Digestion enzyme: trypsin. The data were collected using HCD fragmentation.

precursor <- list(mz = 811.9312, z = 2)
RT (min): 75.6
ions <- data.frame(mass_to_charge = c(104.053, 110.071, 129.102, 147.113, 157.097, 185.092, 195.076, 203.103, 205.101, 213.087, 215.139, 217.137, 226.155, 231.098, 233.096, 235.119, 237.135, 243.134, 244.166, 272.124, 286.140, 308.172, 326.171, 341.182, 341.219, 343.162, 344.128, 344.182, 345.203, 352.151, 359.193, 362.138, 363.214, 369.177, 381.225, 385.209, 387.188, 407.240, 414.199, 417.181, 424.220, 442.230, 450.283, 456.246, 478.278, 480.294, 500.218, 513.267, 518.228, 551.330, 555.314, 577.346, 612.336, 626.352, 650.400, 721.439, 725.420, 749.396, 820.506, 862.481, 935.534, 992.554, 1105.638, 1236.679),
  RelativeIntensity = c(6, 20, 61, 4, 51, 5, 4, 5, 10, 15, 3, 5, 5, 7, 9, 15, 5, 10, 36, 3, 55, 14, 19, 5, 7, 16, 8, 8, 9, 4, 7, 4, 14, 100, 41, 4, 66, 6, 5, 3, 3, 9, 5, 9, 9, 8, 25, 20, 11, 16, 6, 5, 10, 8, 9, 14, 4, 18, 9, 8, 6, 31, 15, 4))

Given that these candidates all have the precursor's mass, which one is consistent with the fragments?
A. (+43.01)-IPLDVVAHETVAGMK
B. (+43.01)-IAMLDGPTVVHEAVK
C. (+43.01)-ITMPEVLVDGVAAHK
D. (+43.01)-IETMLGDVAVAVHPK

D - (+43.01)-IETMLGDVAVAVHPK.

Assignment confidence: 0.99
Fragment assignments: Imm-M (104.053); Imm-H (110.071); a1 (129.102); y1 (147.113); b1 (157.097); internal-ET-CO (203.103); internal-TM-CO (205.101); internal-ET-H2O (213.087); y2-H2O (226.155); internal-ET (231.098); internal-TM (233.096); internal-HP (235.119); internal-VH (237.135); y2 (244.166); internal-GDV (272.124); b2 (286.140); internal-AVH (308.172); internal-VAVA (341.219); internal-GDVA (343.162); internal-ETM-H2O (344.128); a3 (359.193); internal-ETM (362.138); y3-H2O (363.214); b3-H2O (369.177); y3 (381.225); internal-LGDV (385.209); b3 (387.188); internal-VAVH (407.240); internal-MLGD (417.181); y4 (480.294); b4-H2O (500.218); b4 (518.228); y5 (551.330); y6 (650.400); y7 (721.439); y8 (820.506); y9 (935.534); y10 (992.554); y11 (1105.638); y12 (1236.679)